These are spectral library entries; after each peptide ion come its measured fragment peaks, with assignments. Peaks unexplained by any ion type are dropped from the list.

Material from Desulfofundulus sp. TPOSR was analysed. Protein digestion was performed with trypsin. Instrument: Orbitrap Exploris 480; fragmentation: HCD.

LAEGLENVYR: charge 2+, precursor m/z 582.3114
102.06 123 immonium E
157.13 656 a2
173.09 60 int AE-28
175.12 132 y1
185.13 632 b2
187.07 52 int EG
201.09 96 int AE
258.11 52 int AEG
300.16 38 int EGL
314.17 67 b3
338.18 175 y2
343.20 44 a4
371.19 85 b4
437.25 101 y3
551.30 352 y4
662.33 65 y5-18
663.32 53 y5-17
680.34 577 y5
793.42 189 y6
850.45 964 y7
961.48 127 y8-18
979.49 999 y8
1050.53 509 y9
Conf.: 0.99

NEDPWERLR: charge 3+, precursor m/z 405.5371
102.06 44 immonium E
175.12 35 y1
216.10 49 a2
222.66 27 y3^2
286.17 107 y6^3
287.18 43 y4^2
420.23 81 y6-17^2
428.75 999 y6^2
486.26 109 y7^2
541.77 25 y8-18^2
550.78 72 y8^2
742.41 34 y5-17
Conf.: 0.99

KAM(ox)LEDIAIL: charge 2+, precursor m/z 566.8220
132.10 222 y1
157.13 52 int IA-28
185.13 31 int IA
245.19 198 y2
347.18 19 b3
352.67 23 b6^2
409.21 22 b7^2
429.20 21 int EDIA
460.26 25 b4
505.20 19 int M(ox)LED
589.30 64 b5
686.33 26 b6-18
704.33 333 b6
753.42 42 b7-64
789.42 32 a7
799.41 36 b7-18
817.42 433 b7
824.46 231 b8-64
860.46 100 a8
870.44 49 b8-18
888.45 999 b8
937.54 40 b9-64
1001.54 101 b9
Conf.: 0.99

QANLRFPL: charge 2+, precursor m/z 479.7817
101.07 99 a1
120.08 400 immonium F
172.11 81 a2
182.10 78 b2-18
200.11 87 b2
229.16 421 y2
297.12 114 b3-17
414.23 83 b7^2
470.78 999 parent-18^2
532.33 232 y4
566.31 375 b5-17
645.41 155 y5
713.38 286 b6-17
759.46 529 y6
830.49 172 y7
Conf.: 0.99